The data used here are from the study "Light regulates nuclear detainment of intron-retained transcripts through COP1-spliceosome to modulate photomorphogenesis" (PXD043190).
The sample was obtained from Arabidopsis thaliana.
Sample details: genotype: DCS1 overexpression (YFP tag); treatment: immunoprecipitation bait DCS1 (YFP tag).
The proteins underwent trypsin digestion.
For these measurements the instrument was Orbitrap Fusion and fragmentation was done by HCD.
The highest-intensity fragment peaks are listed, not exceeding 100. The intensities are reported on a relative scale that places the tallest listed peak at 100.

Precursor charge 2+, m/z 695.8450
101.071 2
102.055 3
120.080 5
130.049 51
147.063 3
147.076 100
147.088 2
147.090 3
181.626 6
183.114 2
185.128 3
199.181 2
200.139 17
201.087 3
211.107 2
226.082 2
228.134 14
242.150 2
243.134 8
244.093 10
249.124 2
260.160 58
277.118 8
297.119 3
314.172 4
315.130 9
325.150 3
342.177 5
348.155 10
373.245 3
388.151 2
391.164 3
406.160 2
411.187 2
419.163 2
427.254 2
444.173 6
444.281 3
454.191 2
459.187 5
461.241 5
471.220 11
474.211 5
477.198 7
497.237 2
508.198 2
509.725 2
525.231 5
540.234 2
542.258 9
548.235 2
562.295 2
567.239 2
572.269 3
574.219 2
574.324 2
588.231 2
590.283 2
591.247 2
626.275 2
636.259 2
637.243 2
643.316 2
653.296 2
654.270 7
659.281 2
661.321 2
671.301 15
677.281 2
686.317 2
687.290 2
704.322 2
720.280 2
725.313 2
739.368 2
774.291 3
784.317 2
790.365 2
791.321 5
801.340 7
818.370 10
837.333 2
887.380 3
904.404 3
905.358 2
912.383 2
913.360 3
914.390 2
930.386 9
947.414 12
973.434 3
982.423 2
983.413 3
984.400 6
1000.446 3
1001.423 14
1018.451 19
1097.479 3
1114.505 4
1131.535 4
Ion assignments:
147.076  y1 +Q
260.160  y2 +L
373.245  y3 +L
444.281  y4 +A
228.134  b2 +NL
342.177  b3 +N
471.220  b4 +E
542.258  b5 +A
671.301  b6 +E
818.370  b7 +F
947.414  b8 +E
1018.451  b9 +A
1131.535  b10 +L
130.049  y1-NH3
242.150  y2-H2O
243.134  y2-NH3
427.254  y4-NH3
211.107  b2-NH3
325.150  b3-NH3
454.191  b4-NH3
525.231  b5-NH3
653.296  b6-H2O
654.270  b6-NH3
801.340  b7-NH3
930.386  b8-NH3
1000.446  b9-H2O
1001.423  b9-NH3
1114.505  b10-NH3
200.139  a2
185.128  internal AL
201.087  internal EA
226.082  internal NE-H2O
244.093  internal NE
249.124  internal EF-CO
277.118  internal EF
297.119  internal NEA-H2O
314.172  internal EAL
315.130  internal NEA
348.155  internal AEF
388.151  internal EFE-H2O
406.160  internal EFE
444.173  internal NEAE
461.241  internal FEAL
477.198  internal EAEF
101.071  imm Q
102.055  imm E
120.080  imm F
Proposed peptide: NLNEAEFEALLQ
Confidence in the match: 0.99
Molecular formula: C61H95N15O22
Calculated mass: 1389.6776 Da
Error: -1.6 ppm
Backbone bonds with an ion: 10 of 11
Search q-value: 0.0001
Neutral mass: 1389.675 Da
Termini: one end was not made by the enzyme
Residues the ladder does not order: N1-L2